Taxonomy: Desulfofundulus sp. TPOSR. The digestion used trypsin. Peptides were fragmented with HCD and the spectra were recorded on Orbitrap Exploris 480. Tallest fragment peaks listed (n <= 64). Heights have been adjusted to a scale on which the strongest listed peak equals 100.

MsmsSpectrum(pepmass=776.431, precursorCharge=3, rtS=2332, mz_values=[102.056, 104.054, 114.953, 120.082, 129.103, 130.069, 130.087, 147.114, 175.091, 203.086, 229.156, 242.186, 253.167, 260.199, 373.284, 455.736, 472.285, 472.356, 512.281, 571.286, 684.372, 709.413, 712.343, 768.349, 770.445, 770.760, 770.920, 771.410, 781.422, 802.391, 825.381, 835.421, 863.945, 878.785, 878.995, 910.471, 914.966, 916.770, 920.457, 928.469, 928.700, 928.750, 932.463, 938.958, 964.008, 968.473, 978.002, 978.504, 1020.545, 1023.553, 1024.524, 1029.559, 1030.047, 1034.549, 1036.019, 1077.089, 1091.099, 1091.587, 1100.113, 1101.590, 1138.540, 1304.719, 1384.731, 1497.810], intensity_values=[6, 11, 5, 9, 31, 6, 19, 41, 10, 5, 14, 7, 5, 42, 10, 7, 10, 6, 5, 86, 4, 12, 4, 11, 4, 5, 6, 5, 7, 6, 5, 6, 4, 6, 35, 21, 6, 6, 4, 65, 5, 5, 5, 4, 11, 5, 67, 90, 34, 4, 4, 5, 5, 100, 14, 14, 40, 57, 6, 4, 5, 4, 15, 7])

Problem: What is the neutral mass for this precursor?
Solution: The value is 2326.271 Da, the product of (m/z − 1.00728) and 3.

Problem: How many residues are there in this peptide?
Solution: It contains 20 residues.

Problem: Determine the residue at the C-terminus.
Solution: Lysine (K)

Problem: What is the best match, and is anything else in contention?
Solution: IREGDPLEIFVDREGEVILK [confident, 99%]

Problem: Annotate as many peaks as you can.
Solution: {"102.056": "Imm-E", "120.082": "Imm-F", "129.103": "y1-H2O", "130.087": "y1-NH3", "147.114": "y1", "242.186": "y2-H2O", "253.167": "b2-NH3", "260.199": "y2", "373.284": "y3", "455.736": "b8^2+", "472.285": "y8^2+", "472.356": "y4", "512.281": "b9^2+", "571.286": "b5", "709.413": "y12^2+", "770.445": "y7-NH3", "770.760": "prec-NH3^3+", "770.920": "b13^2+", "781.422": "b7", "863.945": "b15^2+", "878.995": "y15^2+", "910.471": "b8", "928.469": "b16^2+", "978.002": "b17^2+", "978.504": "b17^2+ M+1", "1020.545": "y18-H2O^2+", "1023.553": "b9", "1029.559": "y18^2+", "1034.549": "b18^2+", "1091.099": "b19^2+", "1304.719": "y11", "1384.731": "b12"}

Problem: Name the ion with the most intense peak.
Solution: That's b18^2+ at m/z 1034.549, in other words the first 18 residues (IREGDPLEIFVDREGEVI), charge 2+.

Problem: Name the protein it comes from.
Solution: Stage V sporulation protein T (spoVT, A0A6N7IPH8, Desulfofundulus thermobenzoicus), residues 28 to 47 (shared; other genes: 1).

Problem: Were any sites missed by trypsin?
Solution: No cut occurred after R2 and R13, so the count is 2.